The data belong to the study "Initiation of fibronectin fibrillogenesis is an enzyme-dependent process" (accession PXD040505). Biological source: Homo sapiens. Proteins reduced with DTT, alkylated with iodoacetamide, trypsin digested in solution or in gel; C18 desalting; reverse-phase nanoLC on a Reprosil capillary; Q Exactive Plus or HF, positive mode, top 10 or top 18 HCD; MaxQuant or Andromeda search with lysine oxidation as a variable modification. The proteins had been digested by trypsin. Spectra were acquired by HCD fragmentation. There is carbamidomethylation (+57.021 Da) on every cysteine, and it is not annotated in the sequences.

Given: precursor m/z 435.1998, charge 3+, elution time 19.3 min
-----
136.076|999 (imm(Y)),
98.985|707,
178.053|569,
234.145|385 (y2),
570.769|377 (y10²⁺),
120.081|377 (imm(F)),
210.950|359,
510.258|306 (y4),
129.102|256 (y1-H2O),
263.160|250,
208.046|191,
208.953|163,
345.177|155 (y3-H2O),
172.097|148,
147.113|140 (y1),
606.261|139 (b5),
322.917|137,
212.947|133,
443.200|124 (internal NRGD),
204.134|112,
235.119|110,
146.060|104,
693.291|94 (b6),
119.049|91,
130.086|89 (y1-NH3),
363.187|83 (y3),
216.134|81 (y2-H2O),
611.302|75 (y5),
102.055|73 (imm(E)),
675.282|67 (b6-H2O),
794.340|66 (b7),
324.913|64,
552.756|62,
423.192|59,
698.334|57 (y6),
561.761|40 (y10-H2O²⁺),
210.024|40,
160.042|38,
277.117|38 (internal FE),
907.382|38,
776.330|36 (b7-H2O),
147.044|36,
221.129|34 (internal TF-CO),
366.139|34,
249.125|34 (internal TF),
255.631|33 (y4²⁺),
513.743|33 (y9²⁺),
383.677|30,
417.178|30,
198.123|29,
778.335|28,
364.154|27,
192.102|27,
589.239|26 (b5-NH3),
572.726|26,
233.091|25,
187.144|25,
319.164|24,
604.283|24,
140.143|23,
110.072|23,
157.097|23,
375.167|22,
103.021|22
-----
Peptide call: YNRGDSTFESK, 0.99
Modifications: none; Formula: C55H82N16O21; Monoisotopic mass: 1302.5840 Da; Precursor error: -5.0 ppm; Intensity explained: 52%; Backbone bonds with an ion: 8 of 10; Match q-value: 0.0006; From protein: Fibrinogen alpha chain (FGA, P02671); Organism: Homo sapiens; Cleavage: one end was not made by the enzyme; Order taken from the database: R3-D5